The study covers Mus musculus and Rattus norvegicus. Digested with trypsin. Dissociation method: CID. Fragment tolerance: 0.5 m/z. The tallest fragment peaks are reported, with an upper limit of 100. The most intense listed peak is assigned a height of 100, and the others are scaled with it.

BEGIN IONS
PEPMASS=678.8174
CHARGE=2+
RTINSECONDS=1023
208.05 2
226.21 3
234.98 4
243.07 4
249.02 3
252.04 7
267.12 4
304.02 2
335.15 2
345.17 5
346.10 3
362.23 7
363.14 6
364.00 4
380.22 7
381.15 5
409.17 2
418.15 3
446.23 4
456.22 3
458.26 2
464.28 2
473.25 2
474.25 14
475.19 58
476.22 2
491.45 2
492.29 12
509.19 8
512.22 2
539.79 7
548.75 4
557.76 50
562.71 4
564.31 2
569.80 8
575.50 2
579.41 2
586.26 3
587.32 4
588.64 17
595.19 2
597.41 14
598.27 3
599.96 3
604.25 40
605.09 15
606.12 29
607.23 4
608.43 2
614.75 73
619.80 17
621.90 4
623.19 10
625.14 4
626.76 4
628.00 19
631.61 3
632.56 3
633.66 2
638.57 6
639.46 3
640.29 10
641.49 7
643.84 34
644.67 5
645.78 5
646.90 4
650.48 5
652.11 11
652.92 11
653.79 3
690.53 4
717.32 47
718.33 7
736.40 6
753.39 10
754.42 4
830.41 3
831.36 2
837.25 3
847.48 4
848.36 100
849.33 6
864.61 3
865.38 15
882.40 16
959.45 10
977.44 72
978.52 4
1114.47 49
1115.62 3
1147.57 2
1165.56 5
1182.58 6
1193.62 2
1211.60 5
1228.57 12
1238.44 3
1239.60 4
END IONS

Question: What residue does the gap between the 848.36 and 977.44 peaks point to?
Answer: Here the gap is 129.08, a match for glutamate (E) with its residue mass of 129.04.

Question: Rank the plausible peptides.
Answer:
1. KNHEMLEGNER - 99%

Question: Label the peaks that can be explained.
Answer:
243.07: b2
362.23: b3-H2O
380.22: b3
418.15: y3
458.26: y4-NH3
475.19: y4
476.22: y4 13C
492.29: b4-NH3
509.19: b4
557.76: y9^2
586.26: y5-H2O
587.32: y5-NH3
604.25: y5
605.09: y5 13C
614.75: y10^2
623.19: b5-NH3
640.29: b5
717.32: y6
718.33: y6 13C
736.40: b6-NH3
753.39: b6
754.42: b6 13C
830.41: y7-H2O
848.36: y7
849.33: y7 13C
865.38: b7-NH3
882.40: b7
959.45: y8-H2O
977.44: y8
978.52: y8 13C
1114.47: y9
1115.62: y9 13C
1165.56: b10-NH3
1182.58: b10
1228.57: y10

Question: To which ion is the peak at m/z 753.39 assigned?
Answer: That's b6 at m/z 753.39, in other words the first 6 residues (KNHEML), charge 1+.

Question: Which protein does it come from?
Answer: Glutamate receptor 2 (Gria2, P23819, Mus musculus), residues 431 to 441; number of other genes with the same peptide: 1.